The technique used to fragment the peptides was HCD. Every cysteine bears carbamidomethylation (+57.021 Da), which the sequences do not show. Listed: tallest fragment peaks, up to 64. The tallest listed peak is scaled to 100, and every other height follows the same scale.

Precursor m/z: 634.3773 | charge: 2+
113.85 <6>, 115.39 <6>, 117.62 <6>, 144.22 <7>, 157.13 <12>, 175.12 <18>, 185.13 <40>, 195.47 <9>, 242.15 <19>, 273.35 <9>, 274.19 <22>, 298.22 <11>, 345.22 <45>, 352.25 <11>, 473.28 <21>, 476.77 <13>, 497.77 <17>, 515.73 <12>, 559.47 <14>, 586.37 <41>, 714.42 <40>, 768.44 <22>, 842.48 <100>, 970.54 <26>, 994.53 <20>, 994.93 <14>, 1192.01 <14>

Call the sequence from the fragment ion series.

Charge 2+ and m/z 634.3773 put the neutral mass of the precursor at 1266.740 Da.

Here is the y series, read from the C-terminus and starting from water plus a proton (19.018):
y1 175.12: +156.10 = R
y2 274.19: +99.07 = V
y3 345.22: +71.03 = A
y4 473.28: +128.06 = Q
y5 586.37: +113.09 = L/I
y6 714.42: +128.05 = Q
y7 842.48: +128.06 = Q
y8 970.54: +128.06 = Q
MH+ minus the last y ion: 297.21 = a gap, not read here

b series, read from the N-terminus, starting from a proton (1.007):
b2 185.13: +184.12 = maybe A + L/I; order not shown
b3 298.22: +113.09 = L/I

Together the steps give [184.12 Da]LQQQLQAVR, with each open stretch written as its mass. L is written for L/I.

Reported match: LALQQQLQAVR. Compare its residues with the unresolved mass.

LA accounts for the 184.12 gap (calc. 184.121).
Calculated mass 1266.741 Da; observed 1266.740 Da.

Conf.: 0.99
Matched peaks: 157.13: a2, 175.12: y1, 185.13: b2, 242.15: internal LQ, 274.19: y2, 298.22: b3, 345.22: y3, 473.28: y4, 586.37: y5, 714.42: y6, 842.48: y7, 970.54: y8